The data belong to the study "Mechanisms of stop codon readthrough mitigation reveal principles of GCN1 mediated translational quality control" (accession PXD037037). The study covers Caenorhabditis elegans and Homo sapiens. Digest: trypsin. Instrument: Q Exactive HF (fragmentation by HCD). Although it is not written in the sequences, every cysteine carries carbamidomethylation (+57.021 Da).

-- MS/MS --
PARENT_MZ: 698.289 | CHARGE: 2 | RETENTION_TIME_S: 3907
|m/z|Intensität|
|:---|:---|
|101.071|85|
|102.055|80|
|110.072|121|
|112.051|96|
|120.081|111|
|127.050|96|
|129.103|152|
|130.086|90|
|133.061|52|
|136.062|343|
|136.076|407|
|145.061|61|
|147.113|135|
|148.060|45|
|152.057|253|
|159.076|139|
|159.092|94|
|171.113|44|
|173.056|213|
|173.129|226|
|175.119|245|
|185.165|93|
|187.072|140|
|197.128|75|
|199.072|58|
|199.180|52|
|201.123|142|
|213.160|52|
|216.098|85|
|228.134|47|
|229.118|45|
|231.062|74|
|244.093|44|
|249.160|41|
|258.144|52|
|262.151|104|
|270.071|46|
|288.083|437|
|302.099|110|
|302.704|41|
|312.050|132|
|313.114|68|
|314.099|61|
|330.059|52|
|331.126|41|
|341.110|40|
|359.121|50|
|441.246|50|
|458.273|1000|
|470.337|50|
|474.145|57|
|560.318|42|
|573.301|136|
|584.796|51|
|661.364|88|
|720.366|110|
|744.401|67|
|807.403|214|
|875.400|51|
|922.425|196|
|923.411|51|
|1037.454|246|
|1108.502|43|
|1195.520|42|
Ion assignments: [(175.119, "y1 +R"), (262.151, "y2 +S"), (458.273, "y4 +PV"), (573.301, "y5 +D"), (720.366, "y6 +F"), (807.403, "y7 +S"), (922.425, "y8 +D"), (1037.454, "y9 +D"), (1108.502, "y10 +A"), (173.056, "b2 +GD"), (288.083, "b3 +D"), (359.121, "b4 +A"), (474.145, "b5 +D"), (441.246, "y4-NH3"), (270.071, "b3-H2O"), (341.110, "b4-H2O"), (145.061, "a2"), (331.126, "a4"), (159.076, "int(DA-CO)"), (187.072, "int(DA)"), (197.128, "int(PV)"), (231.062, "int(DD)"), (302.099, "int(DDA)"), (120.081, "imm. F")]
Assignment: GDDADDSFDPVSR [99%]
PTMs: none
Source protein: Serrate RNA effector molecule homolog (srrt-1, Q966L5)
Residues: 53-65
Precursor neutral mass: 1394.563 Da
Order taken from the database: G1-D2, P10-V11